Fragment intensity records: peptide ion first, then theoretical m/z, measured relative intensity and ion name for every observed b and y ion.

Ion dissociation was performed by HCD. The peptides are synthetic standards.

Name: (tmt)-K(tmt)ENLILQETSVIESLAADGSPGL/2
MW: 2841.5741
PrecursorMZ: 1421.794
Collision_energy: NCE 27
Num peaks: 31
286.18 999 y_3
373.21 127 y_4
545.26 73 y_6
587.43 91 b_1
616.29 272 y_7
687.33 200 y_8
716.47 73 b_2
800.41 73 y_9
830.51 54 b_3
857.51 363 b_11^2
887.45 127 y_10
914.05 400 b_12^2
943.60 91 b_4
978.57 509 b_13^2
1016.49 91 y_11
1022.09 327 b_14^2
1056.68 309 b_5
1078.63 218 b_15^2
1114.15 690 b_16^2
1129.57 109 y_12
1149.67 454 b_17^2
1169.77 218 b_6
1207.18 908 b_18^2
1235.69 254 b_19^2
1279.21 963 b_20^2
1297.82 127 b_7
1356.25 109 b_22^2
1426.87 127 b_8
1527.91 73 b_9
1714.02 109 b_11
1827.10 54 b_12

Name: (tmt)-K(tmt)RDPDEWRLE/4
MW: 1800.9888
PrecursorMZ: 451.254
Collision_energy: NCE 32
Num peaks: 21
148.06 50 y_1
248.51 40 b_2^3
261.14 20 y_2
286.86 999 b_3^3
294.22 20 b_1^2
319.21 10 b_4^3
357.55 819 b_5^3
400.56 80 b_6^3
417.25 70 y_3
429.78 70 b_3^2
462.59 30 b_7^3
472.73 30 y_7^2
478.31 10 b_4^2
514.62 10 b_8^3
535.82 20 b_5^2
600.34 20 b_6^2
603.32 200 y_4
693.38 10 b_7^2
732.37 270 y_5
847.39 20 y_6
944.45 210 y_7

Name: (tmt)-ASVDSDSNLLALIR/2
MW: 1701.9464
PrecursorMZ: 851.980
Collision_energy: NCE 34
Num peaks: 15
175.12 589 y_1
301.21 549 b_1
388.24 410 b_2
487.31 310 b_3
602.33 999 b_4
804.39 759 b_6
899.57 869 y_8
1005.47 460 b_8
1101.63 839 y_10
1118.55 330 b_9
1216.65 240 y_11
1231.64 200 b_10
1302.67 230 b_11
1402.75 370 y_13
1415.76 200 b_12

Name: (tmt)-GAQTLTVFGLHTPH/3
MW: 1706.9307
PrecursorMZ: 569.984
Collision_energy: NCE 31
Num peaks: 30
120.08 210 imm. F
156.08 370 y_1
246.12 80 y_4^2
253.13 370 y_2
302.66 40 y_5^2
331.17 130 y_6^2
354.18 140 y_3
358.23 80 b_2
404.71 430 y_7^2
454.24 130 y_8^2
486.29 410 b_3
491.24 150 y_4
504.77 100 y_9^2
561.31 30 y_10^2
587.34 999 b_4
604.32 70 y_5
661.34 340 y_6
677.89 50 b_11^2
700.42 380 b_5
711.38 10 y_13^2
728.41 70 b_12^2
776.94 50 b_13^2
801.47 470 b_6
808.41 539 y_7
900.54 190 b_7
907.48 160 y_8
1008.53 210 y_9
1047.60 20 b_8
1104.63 60 b_9
1217.71 40 b_10

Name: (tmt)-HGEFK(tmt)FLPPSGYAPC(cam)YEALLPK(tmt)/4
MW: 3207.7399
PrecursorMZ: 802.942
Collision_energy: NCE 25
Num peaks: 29
237.17 30 y_2^2
293.71 10 y_3^2
376.28 50 y_1
473.33 999 y_2
586.41 180 y_3
630.68 20 b_13^3
659.39 200 b_7^2
660.37 80 y_9^2
699.50 70 y_4
707.92 10 b_8^2
716.38 40 b_15^3
770.53 40 y_5
770.73 40 b_16^3
813.75 320 b_17^3
828.47 30 b_11^2
837.42 549 b_18^3
875.12 130 b_19^3
899.58 20 y_6
910.00 90 b_12^2
912.81 20 b_20^3
945.52 569 b_13^2
1062.64 10 y_7
1074.06 50 b_15^2
1155.59 10 b_16^2
1220.11 30 b_17^2
1255.63 70 b_18^2
1312.17 30 b_19^2
1317.77 20 b_7
1319.72 10 y_9